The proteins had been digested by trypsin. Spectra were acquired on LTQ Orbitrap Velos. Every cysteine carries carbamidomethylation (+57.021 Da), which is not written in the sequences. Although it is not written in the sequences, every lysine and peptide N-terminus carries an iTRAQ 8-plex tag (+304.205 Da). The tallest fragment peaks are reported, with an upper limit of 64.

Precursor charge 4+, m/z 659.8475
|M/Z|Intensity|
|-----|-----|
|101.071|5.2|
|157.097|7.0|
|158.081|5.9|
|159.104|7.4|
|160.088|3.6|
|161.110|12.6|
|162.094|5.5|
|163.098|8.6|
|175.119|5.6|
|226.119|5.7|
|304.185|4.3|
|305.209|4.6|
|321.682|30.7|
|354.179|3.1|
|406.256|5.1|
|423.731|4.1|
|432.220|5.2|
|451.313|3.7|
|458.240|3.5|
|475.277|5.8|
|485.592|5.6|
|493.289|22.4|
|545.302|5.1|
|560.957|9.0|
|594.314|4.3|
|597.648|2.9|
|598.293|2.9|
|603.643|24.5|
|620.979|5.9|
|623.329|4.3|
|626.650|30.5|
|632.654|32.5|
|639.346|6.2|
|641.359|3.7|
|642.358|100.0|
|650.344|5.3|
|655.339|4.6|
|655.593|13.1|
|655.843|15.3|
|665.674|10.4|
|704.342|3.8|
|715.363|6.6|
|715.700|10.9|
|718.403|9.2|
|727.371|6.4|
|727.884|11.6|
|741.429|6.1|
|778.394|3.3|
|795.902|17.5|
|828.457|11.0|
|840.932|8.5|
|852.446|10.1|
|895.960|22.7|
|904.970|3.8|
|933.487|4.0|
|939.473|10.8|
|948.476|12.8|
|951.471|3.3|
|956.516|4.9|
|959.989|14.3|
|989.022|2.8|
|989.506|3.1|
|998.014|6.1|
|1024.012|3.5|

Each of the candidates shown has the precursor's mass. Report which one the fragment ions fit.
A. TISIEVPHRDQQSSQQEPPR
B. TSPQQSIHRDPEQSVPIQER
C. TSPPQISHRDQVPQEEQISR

Answer: B (TSPQQSIHRDPEQSVPIQER). How many b and y ions does each candidate match? 2 for A, 30 for B and 5 for C.

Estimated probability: 0.99
What each peak is: {"y1": 175.119, "y3": 432.220, "y4": 545.302, "y5": 642.358, "y5^2": 321.682, "y6": 741.429, "y7": 828.457, "y8": 956.516, "y12^2": 727.371, "y13^2": 795.902, "y14^2": 852.446, "y15^2": 895.960, "y15^3": 597.648, "y16^2": 959.989, "y17^2": 1024.012, "y18^3": 715.363, "b1": 406.256, "b2": 493.289, "b4": 718.403, "b6": 933.487, "b10^2": 727.884, "b10^3": 485.592, "b12^2": 840.932, "b12^3": 560.957, "b13^2": 904.970, "b13^3": 603.643, "b14^2": 948.476, "b14^3": 632.654, "b15^2": 998.014, "b15^3": 665.674, "y16-NH3^2": 951.471, "b2-H2O": 475.277, "b15-NH3^2": 989.506, "prec-H2O^4": 655.339, "prec-NH3^4": 655.593, "PQ internal": 226.119, "PQQ internal": 354.179, "Q immonium": 101.071, "prec-NH3^4+i": 655.843, "y18^3+i": 715.700}